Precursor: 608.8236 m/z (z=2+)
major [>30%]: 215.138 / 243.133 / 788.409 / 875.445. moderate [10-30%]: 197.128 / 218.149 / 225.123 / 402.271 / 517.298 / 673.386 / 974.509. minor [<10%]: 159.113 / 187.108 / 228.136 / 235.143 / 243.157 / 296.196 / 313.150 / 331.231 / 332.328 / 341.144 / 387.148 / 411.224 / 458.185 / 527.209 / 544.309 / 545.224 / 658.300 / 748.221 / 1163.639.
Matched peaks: 218.149 (y2); 331.231 (y3); 402.271 (y4); 517.298 (y5); 673.386 (y7); 788.409 (y8); 875.445 (y9); 974.509 (y10); 544.309 (y11(2+)); 243.133 (b2); 225.123 (b2-H2O); 411.224 (b4-H2O); 215.138 (a2); 159.113 (int VS-CO); 187.108 (int VS); 387.148 (int N(deam)GVD)
Call: ELVSN(deam)GVDAIAK
Chance of being right: 99%
Molecular formula: C52H89N13O20; Intensity explained: 81%; Backbone bonds with an ion: 9 of 11; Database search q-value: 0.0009; Precursor neutral mass: 1215.633 Da; Residues whose order the peaks leave open: G6-V7, A11-K12

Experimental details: Conditions of this sample: organism: Trichodesmium; material: colonies of mixed morphology; setting: open ocean surface, subtropical Atlantic; extract: SDS protein extract, tryptic digest. Proteolysis: trypsin. Data acquired on Q Exactive HF.